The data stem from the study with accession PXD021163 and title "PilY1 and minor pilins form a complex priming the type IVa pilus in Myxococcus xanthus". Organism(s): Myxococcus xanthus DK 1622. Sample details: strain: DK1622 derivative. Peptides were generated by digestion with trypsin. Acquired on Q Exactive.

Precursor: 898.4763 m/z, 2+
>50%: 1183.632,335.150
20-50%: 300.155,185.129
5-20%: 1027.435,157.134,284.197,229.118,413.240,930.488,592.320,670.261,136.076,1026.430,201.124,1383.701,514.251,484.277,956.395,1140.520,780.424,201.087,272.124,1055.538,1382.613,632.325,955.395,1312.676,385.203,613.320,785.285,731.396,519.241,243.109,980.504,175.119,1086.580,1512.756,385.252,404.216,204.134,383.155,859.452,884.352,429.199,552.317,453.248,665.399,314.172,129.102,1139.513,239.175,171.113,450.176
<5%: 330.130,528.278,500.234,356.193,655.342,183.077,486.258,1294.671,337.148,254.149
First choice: ALVEAEPGVAQVLDAEGK 99%
Modifications: none; Theoretical neutral mass: 1794.9363 Da; Error: +0.9 ppm; Share of listed intensity explained: 54%; Backbone bonds with an ion: 13 of 17; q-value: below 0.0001; Precursor neutral mass: 1794.938 Da
Identified fragments:
| m/z | ion |
|---|---|
| 129.102 | y1-H2O |
| 157.134 | a2 |
| 171.113 | VA internal |
| 183.077 | EA-H2O internal |
| 185.129 | b2 |
| 201.087 | EA internal |
| 201.124 | VE-CO internal |
| 204.134 | y2 |
| 229.118 | VE internal |
| 254.149 | PGV internal |
| 284.197 | b3 |
| 330.130 | EAE internal |
| 356.193 | GVAQ internal |
| 404.216 | y4 |
| 413.240 | b4 |
| 429.199 | VEAE internal |
| 453.248 | PGVAQ internal |
| 484.277 | b5 |
| 519.241 | y5 |
| 552.317 | PGVAQV internal |
| 592.320 | y12^2 |
| 613.320 | b6 |
| 632.325 | y6 |
| 731.396 | y7 |
| 859.452 | y8 |
| 930.488 | y9 |
| 1086.580 | y11 |
| 1183.632 | y12 |
| 1294.671 | y13-H2O |
| 1312.676 | y13 |
| 1383.701 | y14 |
| 1512.756 | y15 |
Probably mixed in: ALDINQLAAVDGYDC[+57.0215]R [z=2] - y1 175.119, b3 300.155, y2 335.150, y3 450.176, b6 655.342, y5 670.261, y6 785.285, y7 884.352, y8 955.395, y9 1026.430, y10 1139.513